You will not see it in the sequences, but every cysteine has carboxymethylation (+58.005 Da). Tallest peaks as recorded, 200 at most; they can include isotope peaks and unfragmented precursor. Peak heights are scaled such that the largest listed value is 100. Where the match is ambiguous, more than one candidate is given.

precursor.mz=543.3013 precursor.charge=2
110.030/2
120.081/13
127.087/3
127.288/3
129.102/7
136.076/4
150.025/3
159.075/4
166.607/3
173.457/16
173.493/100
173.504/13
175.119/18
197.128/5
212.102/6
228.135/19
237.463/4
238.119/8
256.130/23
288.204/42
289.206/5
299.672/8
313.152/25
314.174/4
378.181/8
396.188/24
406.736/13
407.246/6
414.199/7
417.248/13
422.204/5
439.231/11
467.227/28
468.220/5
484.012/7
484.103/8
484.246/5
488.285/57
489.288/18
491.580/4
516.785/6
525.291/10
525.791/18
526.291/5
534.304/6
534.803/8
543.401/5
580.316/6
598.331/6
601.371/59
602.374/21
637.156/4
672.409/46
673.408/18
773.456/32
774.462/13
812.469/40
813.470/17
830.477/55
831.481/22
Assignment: [+27.9949]-NLGTALAELR
Reliability: high
Other contenders: nothing close
Elemental formula: C46H80N14O16
Monoisotopic mass: 1084.5877 Da
Matched intensity: 68%
Cleavages seen: 8 of 9
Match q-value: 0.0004
Source protein: Talin-1 (TLN1, Q9Y490)
Residues: 1026-1035
Observed mass: 1084.588 Da
Stretches of unproven order: N1-L2
Interpreted peaks:
175.119	y1 +R
288.204	y2 +L
417.248	y3 +E
488.285	y4 +A
601.371	y5 +L
672.409	y6 +A
773.456	y7 +T
830.477	y8 +G
256.130	b2 +[+27.9949]-NL
313.152	b3 +G
414.199	b4 +T
812.469	y8-H2O
406.736	y8-H2O 2+
238.119	b2-H2O
396.188	b4-H2O
467.227	b5-H2O
580.316	b6-H2O
228.135	a2
534.304	precursor-H2O 2+
314.174	internal-LAE
289.206	y2 isotope
489.288	y4 isotope
534.803	precursor-H2O 2+ isotope
602.374	y5 isotope
673.408	y6 isotope
774.462	y7 isotope
813.470	y8-H2O isotope
831.481	y8 isotope

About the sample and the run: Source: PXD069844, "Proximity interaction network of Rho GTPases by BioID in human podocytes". The sample was obtained from Homo sapiens. The protease used was trypsin. The instrument was Orbitrap Fusion.